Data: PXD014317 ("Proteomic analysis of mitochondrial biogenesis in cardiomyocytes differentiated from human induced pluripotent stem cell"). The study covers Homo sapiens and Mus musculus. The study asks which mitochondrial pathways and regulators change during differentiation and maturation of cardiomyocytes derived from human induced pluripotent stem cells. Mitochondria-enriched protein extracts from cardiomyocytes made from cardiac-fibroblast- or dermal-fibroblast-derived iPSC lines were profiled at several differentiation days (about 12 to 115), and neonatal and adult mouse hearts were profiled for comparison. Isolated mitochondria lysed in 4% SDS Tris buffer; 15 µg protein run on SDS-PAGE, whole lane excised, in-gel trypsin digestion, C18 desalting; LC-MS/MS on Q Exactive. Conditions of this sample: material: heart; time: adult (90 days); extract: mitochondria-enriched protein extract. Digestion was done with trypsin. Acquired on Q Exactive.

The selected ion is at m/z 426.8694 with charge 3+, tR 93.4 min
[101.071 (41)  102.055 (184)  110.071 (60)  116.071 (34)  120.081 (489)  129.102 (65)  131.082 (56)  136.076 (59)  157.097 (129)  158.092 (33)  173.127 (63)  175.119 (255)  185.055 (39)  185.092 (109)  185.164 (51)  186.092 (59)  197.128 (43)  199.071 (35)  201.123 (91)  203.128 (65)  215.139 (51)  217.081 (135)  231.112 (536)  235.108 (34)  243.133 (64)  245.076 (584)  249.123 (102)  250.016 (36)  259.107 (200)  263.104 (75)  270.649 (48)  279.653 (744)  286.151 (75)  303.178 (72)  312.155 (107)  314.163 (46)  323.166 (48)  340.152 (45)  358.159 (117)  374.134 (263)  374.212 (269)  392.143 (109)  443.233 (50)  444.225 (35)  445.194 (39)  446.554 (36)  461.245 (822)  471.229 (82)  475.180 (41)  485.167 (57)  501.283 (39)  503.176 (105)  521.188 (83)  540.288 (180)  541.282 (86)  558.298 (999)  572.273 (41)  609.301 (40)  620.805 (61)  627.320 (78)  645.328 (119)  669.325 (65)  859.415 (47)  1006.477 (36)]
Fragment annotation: 175.119 y1 +R, 303.178 y2 +Q, 374.212 y3 +A, 461.245 y4 +S, 558.298 y5 +P, 279.653 y5^2, 645.328 y6 +S, 323.166 y6^2, 444.225 y8^2 +EL, 392.143 b3 +EFD, 521.188 b4 +E, 158.092 y1-NH3, 286.151 y2-NH3, 443.233 y4-H2O, 540.288 y5-H2O, 541.282 y5-NH3, 270.649 y5-H2O^2, 627.320 y6-H2O, 314.163 y6-H2O^2, 259.107 b2-H2O, 374.134 b3-H2O, 503.176 b4-H2O, 102.055 a1, 249.123 a2, 157.097 internal SP-CO, 173.127 internal LS-CO, 185.092 internal SP, 201.123 internal LS, 215.139 internal EL-CO, 217.081 internal DE-CO, 235.108 internal FD-CO, 243.133 internal EL, 245.076 internal DE, 263.104 internal FD, 340.152 internal DEL-H2O, 358.159 internal DEL, 445.194 internal DELS, 101.071 imm(Q), 120.081 imm(F)
Peptide matches:
#1 EFDELSPSAQR (confidence 0.99)
Modifications: none | Precursor error: -1.9 ppm | Share of listed intensity explained: 80% | Cleavages seen: 8 of 10 | Protein: Sarcoplasmic/endoplasmic reticulum calcium ATPase 2 (Atp2a2, O55143) | Measured neutral mass: 1277.586 Da | Order not shown by the fragments: E1-D3